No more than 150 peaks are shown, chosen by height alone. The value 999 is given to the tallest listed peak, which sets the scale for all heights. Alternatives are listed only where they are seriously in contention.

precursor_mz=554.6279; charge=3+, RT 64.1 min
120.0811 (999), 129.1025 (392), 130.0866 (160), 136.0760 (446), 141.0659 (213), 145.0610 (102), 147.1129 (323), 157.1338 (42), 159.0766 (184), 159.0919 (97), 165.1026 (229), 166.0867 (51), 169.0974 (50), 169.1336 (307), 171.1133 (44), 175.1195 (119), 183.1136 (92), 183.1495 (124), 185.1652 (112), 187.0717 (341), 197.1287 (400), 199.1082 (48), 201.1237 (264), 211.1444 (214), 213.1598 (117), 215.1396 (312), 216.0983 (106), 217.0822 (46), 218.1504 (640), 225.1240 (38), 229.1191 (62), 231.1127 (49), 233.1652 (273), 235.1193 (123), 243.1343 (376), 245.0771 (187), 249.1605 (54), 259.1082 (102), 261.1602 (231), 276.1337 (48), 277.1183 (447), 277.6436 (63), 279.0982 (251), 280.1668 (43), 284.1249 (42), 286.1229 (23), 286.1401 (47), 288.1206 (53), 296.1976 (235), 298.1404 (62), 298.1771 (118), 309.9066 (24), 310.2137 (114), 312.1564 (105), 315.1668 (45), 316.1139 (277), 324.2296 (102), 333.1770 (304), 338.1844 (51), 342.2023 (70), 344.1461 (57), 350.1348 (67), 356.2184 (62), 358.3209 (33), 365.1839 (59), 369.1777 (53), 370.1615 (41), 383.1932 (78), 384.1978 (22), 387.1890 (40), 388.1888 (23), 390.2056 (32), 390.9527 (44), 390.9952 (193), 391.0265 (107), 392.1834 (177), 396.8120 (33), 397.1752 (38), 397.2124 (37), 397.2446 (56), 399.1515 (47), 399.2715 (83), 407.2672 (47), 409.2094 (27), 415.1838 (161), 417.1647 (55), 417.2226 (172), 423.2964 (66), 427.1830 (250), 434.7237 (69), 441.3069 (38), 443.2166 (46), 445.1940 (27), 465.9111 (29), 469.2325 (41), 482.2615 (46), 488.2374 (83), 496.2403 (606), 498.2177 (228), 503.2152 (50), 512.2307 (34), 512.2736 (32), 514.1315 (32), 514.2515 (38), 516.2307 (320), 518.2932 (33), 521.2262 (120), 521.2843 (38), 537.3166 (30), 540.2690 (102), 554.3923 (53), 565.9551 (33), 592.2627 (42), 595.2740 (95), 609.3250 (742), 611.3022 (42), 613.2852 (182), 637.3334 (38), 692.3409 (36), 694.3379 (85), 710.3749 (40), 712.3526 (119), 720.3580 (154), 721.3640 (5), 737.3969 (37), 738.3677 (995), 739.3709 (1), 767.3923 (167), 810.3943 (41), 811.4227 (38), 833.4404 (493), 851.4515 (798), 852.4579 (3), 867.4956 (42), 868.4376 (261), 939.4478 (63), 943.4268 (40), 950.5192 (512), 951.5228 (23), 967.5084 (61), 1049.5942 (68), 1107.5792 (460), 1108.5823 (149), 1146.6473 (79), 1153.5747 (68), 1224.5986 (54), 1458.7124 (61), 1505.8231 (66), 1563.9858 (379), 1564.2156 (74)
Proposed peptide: ADEVTPVVIEIYDAK
Conf.: 99%
Other contenders: nothing close
Mods: none | Molecular formula: C75H120N16O26 | Monoisotopic mass: 1660.8560 Da | Precursor mass error: +3.5 ppm | Bonds covered: 13 of 14 | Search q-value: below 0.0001 | Measured neutral mass: 1660.862 Da | Residues the ladder does not order: A1-D2
Ions assigned:
y1: 147.1129
y2: 218.1504
y3: 333.1770
y4: 496.2403
y5: 609.3250
y6: 738.3677
y7: 851.4515
y8: 950.5192
y9: 1049.5942
y10: 1146.6473
b2: 187.0717
b3: 316.1139
b4: 415.1838
b5: 516.2307
b6: 613.2852
b7: 712.3526
b8: 811.4227
y1-H2O: 129.1025
y1-NH3: 130.0866
y2-NH3: 201.1237
y3-H2O: 315.1668
y6-H2O: 720.3580
y7-H2O: 833.4404
y7-H2O 2+: 417.2226
b4-H2O: 397.1752
b5-H2O: 498.2177
b6-H2O: 595.2740
b7-H2O: 694.3379
a2: 159.0766
a3: 288.1206
a4: 387.1890
a5: 488.2374
internal PV-CO: 169.1336
internal TP-CO: 171.1133
internal VI-CO: 185.1652
internal PV: 197.1287
internal TP: 199.1082
internal VI: 213.1598
internal IE-CO: 215.1396
internal DE-CO: 217.0822
internal IE-H2O: 225.1240
internal EV: 229.1191
internal IE: 243.1343
internal DE: 245.0771
internal YD: 279.0982
internal VTP-H2O: 280.1668
internal PVV: 296.1976
internal VTP: 298.1771
internal VIE: 342.2023
internal DEV: 344.1461
internal YDA: 350.1348
internal IEI: 356.2184
internal IYD: 392.1834
internal VTPV: 397.2446
internal DEVT: 445.1940
internal EIYD: 521.2262
Y immonium: 136.0760
a4 isotope: 388.1888
y6-H2O isotope: 721.3640
y6 isotope: 739.3709
y7 isotope: 852.4579
y8 isotope: 951.5228

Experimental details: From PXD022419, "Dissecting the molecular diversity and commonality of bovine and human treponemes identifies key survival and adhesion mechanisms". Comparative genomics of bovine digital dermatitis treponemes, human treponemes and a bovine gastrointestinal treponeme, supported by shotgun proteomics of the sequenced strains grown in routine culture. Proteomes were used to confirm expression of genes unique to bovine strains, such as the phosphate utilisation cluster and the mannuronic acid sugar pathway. Recorded for this sample: organism: Treponema phagedenis; material: cell pellet. Protein cleavage by trypsin. Instrument for these spectra: Q Exactive.